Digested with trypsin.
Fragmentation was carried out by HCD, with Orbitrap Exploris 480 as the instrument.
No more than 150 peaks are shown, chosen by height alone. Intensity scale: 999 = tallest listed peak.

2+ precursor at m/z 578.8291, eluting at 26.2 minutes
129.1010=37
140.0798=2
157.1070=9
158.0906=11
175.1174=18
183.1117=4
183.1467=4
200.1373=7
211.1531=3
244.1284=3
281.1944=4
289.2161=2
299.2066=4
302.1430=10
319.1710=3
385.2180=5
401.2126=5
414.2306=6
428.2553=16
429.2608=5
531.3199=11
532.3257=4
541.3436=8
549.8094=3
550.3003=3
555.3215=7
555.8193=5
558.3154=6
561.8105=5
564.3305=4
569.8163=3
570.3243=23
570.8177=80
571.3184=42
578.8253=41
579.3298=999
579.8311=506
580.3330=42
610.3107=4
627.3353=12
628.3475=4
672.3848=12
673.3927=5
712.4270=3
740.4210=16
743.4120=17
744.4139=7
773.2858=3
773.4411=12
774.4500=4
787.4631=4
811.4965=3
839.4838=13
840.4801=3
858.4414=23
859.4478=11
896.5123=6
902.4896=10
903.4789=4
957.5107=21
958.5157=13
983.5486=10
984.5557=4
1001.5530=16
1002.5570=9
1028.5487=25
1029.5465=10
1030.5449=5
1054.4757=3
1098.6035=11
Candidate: KAVDAMIPVGR
Chance of being right: 0.99
Modifications: none; Calculated mass: 1155.6434 Da; Mass error: +0.2 ppm; Intensity explained: 13%; Backbone bonds with an ion: 8 of 10; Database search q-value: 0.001; Observed mass: 1155.644 Da
Fragment ions: 175.1174 -> y1 +R; 428.2553 -> y4 +PVG; 541.3436 -> y5 +I; 672.3848 -> y6 +M; 743.4120 -> y7 +A; 858.4414 -> y8 +D; 957.5107 -> y9 +V; 1028.5487 -> y10 +A; 200.1373 -> b2 +KA; 299.2066 -> b3 +V; 414.2306 -> b4 +D; 157.1070 -> y1-18; 158.0906 -> y1-17; 183.1117 -> b2-17; 281.1944 -> b3-18; 569.8163 -> parent-18^2+; 578.8253 -> parent^2+; 429.2608 -> y4 isotope; 673.3927 -> y6 isotope; 744.4139 -> y7 isotope; 859.4478 -> y8 isotope; 958.5157 -> y9 isotope; 1029.5465 -> y10 isotope; 1030.5449 -> y10 2nd isotope